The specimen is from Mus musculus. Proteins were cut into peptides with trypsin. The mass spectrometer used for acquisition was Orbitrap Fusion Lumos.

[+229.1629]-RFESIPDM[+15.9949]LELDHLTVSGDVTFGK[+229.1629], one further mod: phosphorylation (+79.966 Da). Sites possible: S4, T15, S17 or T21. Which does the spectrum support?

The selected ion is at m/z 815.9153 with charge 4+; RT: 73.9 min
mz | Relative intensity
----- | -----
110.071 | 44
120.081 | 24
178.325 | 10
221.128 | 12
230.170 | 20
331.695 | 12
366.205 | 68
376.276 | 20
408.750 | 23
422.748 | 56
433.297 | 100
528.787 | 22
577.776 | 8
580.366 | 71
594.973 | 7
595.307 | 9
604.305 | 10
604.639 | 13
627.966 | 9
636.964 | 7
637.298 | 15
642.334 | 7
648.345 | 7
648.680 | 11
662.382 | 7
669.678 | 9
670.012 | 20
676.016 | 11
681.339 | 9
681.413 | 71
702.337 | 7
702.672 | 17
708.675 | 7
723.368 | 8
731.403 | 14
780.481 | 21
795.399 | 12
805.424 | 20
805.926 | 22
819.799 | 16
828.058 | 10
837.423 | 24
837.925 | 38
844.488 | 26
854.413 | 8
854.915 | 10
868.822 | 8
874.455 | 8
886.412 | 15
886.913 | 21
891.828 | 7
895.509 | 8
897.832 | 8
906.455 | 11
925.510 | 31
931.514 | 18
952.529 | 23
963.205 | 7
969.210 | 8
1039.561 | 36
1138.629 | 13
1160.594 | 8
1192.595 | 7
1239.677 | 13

Fits S4, not T15: b7^2 at 577.776, b12^2 at 886.412 and y10 at 1239.677. Modification at S4 explains b12^2 at 886.412, y8 at 1039.561 and y10 at 1239.677; modification at S17 does not. Fits S4, not T21: y4 at 681.413, y7 at 952.529 and y8 at 1039.561. [+229.1629]-RFES[+79.9663]IPDM[+15.9949]LELDHLTVSGDVTFGK[+229.1629], modified at S4.

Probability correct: 99%
Fragment annotation: 433.297 (y2), 681.413 (y4), 580.366 (y3), 366.205 (b4-98^2), 422.748 (b5-98^2), 110.071 (imm H), 837.925 (b12-98^2+i), 1039.561 (y8), 844.488 (b5-98), 837.423 (b12-98^2), 120.081 (imm F), 952.529 (y7), 528.787 (b7-98^2), 780.481 (y5), 886.913 (b12^2+i), 230.170 (intact tag), 376.276 (y1), 637.298 (b13^3+i), 886.412 (b12^2), 731.403 (b4-98), 1239.677 (y10), 1138.629 (y9), 331.695 (b3^2), 895.509 (y6), 723.368 (b10-98^2), 577.776 (b7^2), 662.382 (b3), 636.964 (b13^3)